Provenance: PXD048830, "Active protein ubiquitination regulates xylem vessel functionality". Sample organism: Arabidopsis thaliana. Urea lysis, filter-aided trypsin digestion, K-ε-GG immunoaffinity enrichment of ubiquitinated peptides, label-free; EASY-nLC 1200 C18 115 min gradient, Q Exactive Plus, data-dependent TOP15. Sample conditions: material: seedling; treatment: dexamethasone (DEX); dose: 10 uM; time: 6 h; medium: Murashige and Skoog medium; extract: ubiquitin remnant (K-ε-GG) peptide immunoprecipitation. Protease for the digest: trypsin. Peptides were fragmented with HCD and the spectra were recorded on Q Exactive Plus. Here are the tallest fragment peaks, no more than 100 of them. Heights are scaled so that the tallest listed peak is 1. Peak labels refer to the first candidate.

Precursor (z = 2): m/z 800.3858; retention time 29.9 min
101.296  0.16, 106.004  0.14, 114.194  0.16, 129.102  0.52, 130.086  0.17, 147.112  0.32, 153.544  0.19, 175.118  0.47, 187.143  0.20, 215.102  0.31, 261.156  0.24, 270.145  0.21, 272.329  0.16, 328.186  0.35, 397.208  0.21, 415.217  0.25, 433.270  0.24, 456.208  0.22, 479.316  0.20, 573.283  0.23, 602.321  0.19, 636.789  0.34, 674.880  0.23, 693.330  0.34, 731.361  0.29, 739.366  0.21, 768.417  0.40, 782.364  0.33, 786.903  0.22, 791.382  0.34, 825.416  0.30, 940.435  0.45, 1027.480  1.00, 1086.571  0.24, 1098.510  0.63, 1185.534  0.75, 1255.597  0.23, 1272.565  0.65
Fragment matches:
175.118  y1
825.416  y6
940.435  y7
1027.480  y8
1098.510  y9
1185.534  y10
1272.565  y11
636.789  y11 2+
693.330  y12 2+
215.102  b2
328.186  b3
415.217  b4
573.283  b6
397.208  b4-H2O
791.382  precursor-H2O 2+
Ranking:
1. VDLSSASDGSK[GG]TYR, very strong
Theoretical neutral mass: 1598.7536 Da
Precursor mass error: +2.1 ppm
Matched intensity: 55%
Bond coverage: 8 of 13
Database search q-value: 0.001
Observed mass: 1598.757 Da
Stretches of unproven order: V1-D2, G9-Y13